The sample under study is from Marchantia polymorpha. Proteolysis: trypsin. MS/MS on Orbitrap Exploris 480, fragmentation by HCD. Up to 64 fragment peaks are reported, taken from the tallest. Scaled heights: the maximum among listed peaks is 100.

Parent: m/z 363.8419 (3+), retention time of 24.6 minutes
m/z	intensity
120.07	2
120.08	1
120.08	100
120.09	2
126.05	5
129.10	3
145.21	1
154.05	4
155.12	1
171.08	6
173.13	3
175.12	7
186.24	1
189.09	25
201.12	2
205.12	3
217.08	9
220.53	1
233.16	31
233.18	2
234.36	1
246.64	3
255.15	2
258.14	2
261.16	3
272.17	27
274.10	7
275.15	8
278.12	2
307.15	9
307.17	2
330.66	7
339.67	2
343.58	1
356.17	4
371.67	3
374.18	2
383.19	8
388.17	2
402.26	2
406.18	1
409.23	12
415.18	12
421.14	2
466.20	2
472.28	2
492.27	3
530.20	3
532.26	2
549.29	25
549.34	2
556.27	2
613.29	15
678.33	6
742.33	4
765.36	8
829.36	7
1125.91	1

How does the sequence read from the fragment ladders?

Precursor m/z 363.8419, charge 3+, neutral mass 1088.504 Da.

y series, C-terminal end first, starting from the mass of water plus a proton (19.018):
y1 175.12: +156.10 = R
y2 272.17: +97.05 = P
y3 409.23: +137.06 = H
y4 556.27: +147.04 = M(+15.99)
y5 613.29: +57.02 = G
y6 742.33: +129.04 = E
y7 829.36: +87.03 = S
MH+ exceeds the last y ion by 260.15, corresponding to a gap that could be F + L/I

Putting the steps together: [260.15]SEGM[Oxidation]HPR. This is not a full sequence.

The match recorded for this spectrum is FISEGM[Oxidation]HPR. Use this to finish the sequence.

The gap of 260.15 is FI, calculated 260.152.
Calculated mass 1088.507 Da; observed 1088.504 Da.

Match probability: 99%
Labelled peaks:
120.08 imm(F)
173.13 int IS-CO
175.12 y(1)
189.09 int SE-CO
201.12 int IS
205.12 y(3)++
217.08 int SE
233.16 a(2)
255.15 y(2)-NH3
261.16 b(2)
272.17 y(2)
274.10 int SEG
275.15 y(5)-CH4SO++
307.15 y(5)++
339.67 y(6)-CH4SO++
371.67 y(6)++
383.19 y(7)-CH4SO++
406.18 y(7)-H2O++
409.23 y(3)
415.18 y(7)++
421.14 int SEGM[Oxidation]
492.27 y(4)-CH4SO
549.29 y(5)-CH4SO
556.27 y(4)
613.29 y(5)
678.33 y(6)-CH4SO
742.33 y(6)
765.36 y(7)-CH4SO
829.36 y(7)